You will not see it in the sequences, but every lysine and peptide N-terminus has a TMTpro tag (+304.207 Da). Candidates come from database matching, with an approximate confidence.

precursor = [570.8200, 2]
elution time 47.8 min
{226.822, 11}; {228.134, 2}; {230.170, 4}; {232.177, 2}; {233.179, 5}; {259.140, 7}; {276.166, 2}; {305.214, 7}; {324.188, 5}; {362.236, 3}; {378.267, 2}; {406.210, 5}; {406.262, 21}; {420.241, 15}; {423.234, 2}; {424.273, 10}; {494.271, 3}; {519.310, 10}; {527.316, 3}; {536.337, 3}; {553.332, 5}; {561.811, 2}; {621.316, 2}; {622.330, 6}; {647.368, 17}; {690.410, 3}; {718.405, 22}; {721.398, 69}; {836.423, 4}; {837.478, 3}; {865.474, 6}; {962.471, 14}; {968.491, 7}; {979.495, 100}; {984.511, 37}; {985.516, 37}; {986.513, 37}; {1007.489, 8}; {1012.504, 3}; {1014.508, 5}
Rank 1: DVQAFTR (99%)
Modified residues: only the fixed ones | Chemical formula: C44[13C]7H82N12[15N]2O15 | Calculated mass: 1139.6260 Da | Error: -0.5 ppm | Explained intensity: 35% | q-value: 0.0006 | From protein: NADH-quinone oxidoreductase subunit J (nuoJ, Q6MGN4) | Stretches of unproven order: T6-R7
Annotation:
{226.822, 11} <unassigned>; {228.134, 2} <unassigned>; {230.170, 4} <unassigned>; {232.177, 2} <unassigned>; {233.179, 5} <unassigned>; {259.140, 7} <y2-NH3>; {276.166, 2} <y2>; {305.214, 7} <tag ion>; {324.188, 5} <unassigned>; {362.236, 3} <unassigned>; {378.267, 2} <unassigned>; {406.210, 5} <y3-NH3>; {406.262, 21} <unassigned>; {420.241, 15} <b1>; {423.234, 2} <y3>; {424.273, 10} <unassigned>; {494.271, 3} <y4>; {519.310, 10} <b2>; {527.316, 3} <unassigned>; {536.337, 3} <unassigned>; {553.332, 5} <unassigned>; {561.811, 2} <precursor-H2O^2>; {621.316, 2} <unassigned>; {622.330, 6} <y5>; {647.368, 17} <b3>; {690.410, 3} <a4>; {718.405, 22} <b4>; {721.398, 69} <y6>; {836.423, 4} <unassigned>; {837.478, 3} <a5>; {865.474, 6} <b5>; {962.471, 14} <unassigned>; {968.491, 7} <unassigned>; {979.495, 100} <unassigned>; {984.511, 37} <unassigned>; {985.516, 37} <unassigned>; {986.513, 37} <unassigned>; {1007.489, 8} <unassigned>; {1012.504, 3} <unassigned>; {1014.508, 5} <unassigned>

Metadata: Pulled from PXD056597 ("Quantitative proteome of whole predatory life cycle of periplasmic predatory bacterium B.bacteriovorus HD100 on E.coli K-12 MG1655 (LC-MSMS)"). Derived from Bdellovibrio bacteriovorus HD100. Sample conditions: strain: HD100 and K-12 MG1655; material: cell pellet; genotype: wild type; medium: Ca/HEPES buffer. Proteolysis: trypsin. Spectra were acquired on Orbitrap Fusion Lumos.